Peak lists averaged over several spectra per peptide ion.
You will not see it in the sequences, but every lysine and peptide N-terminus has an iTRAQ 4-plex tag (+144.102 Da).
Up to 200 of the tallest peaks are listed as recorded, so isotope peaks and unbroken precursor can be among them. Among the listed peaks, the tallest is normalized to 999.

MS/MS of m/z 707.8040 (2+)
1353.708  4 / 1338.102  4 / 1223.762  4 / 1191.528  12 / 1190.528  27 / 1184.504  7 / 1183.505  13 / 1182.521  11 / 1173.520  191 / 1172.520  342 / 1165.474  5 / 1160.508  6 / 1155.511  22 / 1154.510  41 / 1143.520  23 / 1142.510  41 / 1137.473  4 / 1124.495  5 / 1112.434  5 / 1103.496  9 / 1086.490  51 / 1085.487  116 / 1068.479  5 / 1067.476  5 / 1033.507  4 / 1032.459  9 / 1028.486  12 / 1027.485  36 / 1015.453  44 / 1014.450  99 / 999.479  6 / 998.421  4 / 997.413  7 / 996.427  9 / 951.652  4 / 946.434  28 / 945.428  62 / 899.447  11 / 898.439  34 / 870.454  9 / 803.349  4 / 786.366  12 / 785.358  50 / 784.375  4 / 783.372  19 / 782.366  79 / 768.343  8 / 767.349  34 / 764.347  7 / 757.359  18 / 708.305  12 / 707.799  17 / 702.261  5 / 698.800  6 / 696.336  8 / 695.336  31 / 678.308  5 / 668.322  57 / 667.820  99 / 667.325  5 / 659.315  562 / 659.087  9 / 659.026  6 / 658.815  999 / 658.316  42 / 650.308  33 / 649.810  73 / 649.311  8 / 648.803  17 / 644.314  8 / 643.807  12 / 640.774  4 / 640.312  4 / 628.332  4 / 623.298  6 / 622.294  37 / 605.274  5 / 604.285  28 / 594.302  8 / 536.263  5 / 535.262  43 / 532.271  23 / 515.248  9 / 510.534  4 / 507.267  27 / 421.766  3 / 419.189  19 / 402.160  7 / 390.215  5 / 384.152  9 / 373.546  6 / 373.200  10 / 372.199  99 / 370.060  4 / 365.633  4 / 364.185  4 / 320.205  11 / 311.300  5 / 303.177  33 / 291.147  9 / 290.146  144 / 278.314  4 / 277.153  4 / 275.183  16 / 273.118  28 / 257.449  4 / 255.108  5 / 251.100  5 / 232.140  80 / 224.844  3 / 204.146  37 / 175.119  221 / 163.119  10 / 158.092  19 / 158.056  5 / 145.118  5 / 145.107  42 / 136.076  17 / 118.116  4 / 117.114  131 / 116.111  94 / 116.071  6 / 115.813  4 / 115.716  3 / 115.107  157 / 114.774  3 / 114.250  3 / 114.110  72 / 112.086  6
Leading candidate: SAS[Phospho]YSYLEDR
Match confidence: 0.99
Alternatives: none in contention
Share of listed intensity explained: 73%
Backbone bonds with an ion: 9 of 9
Protein: Protein phosphatase 1 regulatory subunit 12A (Ppp1r12a, Q9DBR7)
Protein positions: 907-916
Species: Mus musculus
Labelled peaks: 658.82 is precursor-H3PO4 2+; 659.32 is precursor-H3PO4 2+ isotope; 175.12 is y1; 115.11 is reporter ion; 290.15 is y2; 117.11 is reporter ion; 1085.49 is y9-H3PO4; 372.20 is b3-H3PO4; 1014.45 is y8-H3PO4; 116.11 is reporter ion; 232.14 is b1; 782.37 is y6; 114.11 is reporter ion; 945.43 is y7; 1086.49 is y9-H3PO4 isotope; 785.36 is b6-H3PO4; 1015.45 is y8-H3PO4 isotope; 535.26 is b4-H3PO4; 145.11 is cleaved tag; 1142.51 is b9-H3PO4; 204.15 is a1; 622.29 is b5-H3PO4; 1027.49 is b8-H3PO4; 898.44 is b7-H3PO4; 303.18 is b2; 695.34 is y5; 273.12 is y2-NH3; 946.43 is y7 isotope; 532.27 is y4; 1143.52 is b9-H3PO4 isotope; 158.09 is y1-NH3; 783.37 is y6 isotope; 419.19 is y3; 707.80 is precursor 2+; 136.08 is immonium Y; 275.18 is a2; 1028.49 is b8-H3PO4 isotope; 786.37 is b6-H3PO4 isotope; 708.31 is precursor 2+ isotope; 899.45 is b7-H3PO4 isotope; 373.20 is b3-H3PO4 isotope; 515.25 is y4-NH3; 291.15 is y2 isotope; 996.43 is b7; 696.34 is y5 isotope; 402.16 is y3-NH3; 764.35 is y6-H2O; 112.09 is immonium R-NH3; 623.30 is b5-H3PO4 isotope; 698.80 is precursor-H2O 2+; 536.26 is b4-H3PO4 isotope; 678.31 is y5-NH3; 702.26 is b5-H2O; 251.10 is internal-YS; 1112.43 is y8; 277.15 is internal-YL; 118.12 is reporter ion isotope; 364.19 is internal-SYL; 784.38 is y6 2nd isotope

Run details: The material is from Mus musculus. MS2 fragmentation method: HCD.